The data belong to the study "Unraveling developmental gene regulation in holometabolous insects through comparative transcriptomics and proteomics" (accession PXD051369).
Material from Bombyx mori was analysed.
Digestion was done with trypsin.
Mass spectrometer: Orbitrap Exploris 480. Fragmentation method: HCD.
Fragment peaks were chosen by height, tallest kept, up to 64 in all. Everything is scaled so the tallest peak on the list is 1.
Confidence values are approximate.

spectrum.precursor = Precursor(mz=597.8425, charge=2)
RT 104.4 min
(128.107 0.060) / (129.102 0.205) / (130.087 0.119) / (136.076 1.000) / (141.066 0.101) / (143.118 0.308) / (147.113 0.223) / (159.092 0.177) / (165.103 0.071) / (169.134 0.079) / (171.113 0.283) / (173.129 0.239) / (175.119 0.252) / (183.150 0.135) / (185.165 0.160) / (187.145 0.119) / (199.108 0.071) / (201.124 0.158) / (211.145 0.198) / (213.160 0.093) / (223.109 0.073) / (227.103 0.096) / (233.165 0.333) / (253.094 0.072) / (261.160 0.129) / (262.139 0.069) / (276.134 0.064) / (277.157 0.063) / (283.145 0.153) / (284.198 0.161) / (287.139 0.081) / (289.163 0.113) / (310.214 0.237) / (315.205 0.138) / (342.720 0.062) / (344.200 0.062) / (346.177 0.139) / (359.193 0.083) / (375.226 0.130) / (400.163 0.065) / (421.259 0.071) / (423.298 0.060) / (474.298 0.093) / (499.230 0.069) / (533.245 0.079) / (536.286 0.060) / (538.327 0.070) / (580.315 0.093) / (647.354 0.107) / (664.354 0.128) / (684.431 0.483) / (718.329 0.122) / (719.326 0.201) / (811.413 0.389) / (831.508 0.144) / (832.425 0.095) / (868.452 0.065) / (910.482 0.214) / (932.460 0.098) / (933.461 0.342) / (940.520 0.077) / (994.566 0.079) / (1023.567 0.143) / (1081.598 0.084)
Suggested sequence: LSYFPLVIDK [0.99]
Chemical formula: C59H91N11O15; Theoretical neutral mass: 1193.6696 Da; Intensity explained: 37%; Backbone bonds with an ion: 8 of 9; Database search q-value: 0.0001; Protein match: Autophagy protein 5 (ATG5, B7TZ42); Residues: 43-52; Precursor neutral mass: 1193.670 Da; Residues whose order the peaks leave open: P5-L6
Ions assigned:
(128.107 0.060) [unassigned] / (129.102 0.205) [y1-H2O] / (130.087 0.119) [y1-NH3] / (136.076 1.000) [Imm-Y] / (141.066 0.101) [unassigned] / (143.118 0.308) [unassigned] / (147.113 0.223) [y1] / (159.092 0.177) [unassigned] / (165.103 0.071) [unassigned] / (169.134 0.079) [unassigned] / (171.113 0.283) [unassigned] / (173.129 0.239) [a2] / (175.119 0.252) [unassigned] / (183.150 0.135) [unassigned] / (185.165 0.160) [unassigned] / (187.145 0.119) [unassigned] / (199.108 0.071) [unassigned] / (201.124 0.158) [b2] / (211.145 0.198) [unassigned] / (213.160 0.093) [unassigned] / (223.109 0.073) [unassigned] / (227.103 0.096) [unassigned] / (233.165 0.333) [unassigned] / (253.094 0.072) [unassigned] / (261.160 0.129) [unassigned] / (262.139 0.069) [y2] / (276.134 0.064) [unassigned] / (277.157 0.063) [unassigned] / (283.145 0.153) [unassigned] / (284.198 0.161) [unassigned] / (287.139 0.081) [unassigned] / (289.163 0.113) [unassigned] / (310.214 0.237) [PLV internal] / (315.205 0.138) [unassigned] / (342.720 0.062) [y6 2+] / (344.200 0.062) [unassigned] / (346.177 0.139) [b3-H2O] / (359.193 0.083) [unassigned] / (375.226 0.130) [y3] / (400.163 0.065) [unassigned] / (421.259 0.071) [unassigned] / (423.298 0.060) [PLVI internal] / (474.298 0.093) [y4] / (499.230 0.069) [unassigned] / (533.245 0.079) [unassigned] / (536.286 0.060) [unassigned] / (538.327 0.070) [PLVID internal] / (580.315 0.093) [unassigned] / (647.354 0.107) [unassigned] / (664.354 0.128) [unassigned] / (684.431 0.483) [y6] / (718.329 0.122) [unassigned] / (719.326 0.201) [unassigned] / (811.413 0.389) [unassigned] / (831.508 0.144) [y7] / (832.425 0.095) [unassigned] / (868.452 0.065) [unassigned] / (910.482 0.214) [unassigned] / (932.460 0.098) [unassigned] / (933.461 0.342) [unassigned] / (940.520 0.077) [unassigned] / (994.566 0.079) [y8] / (1023.567 0.143) [unassigned] / (1081.598 0.084) [y9]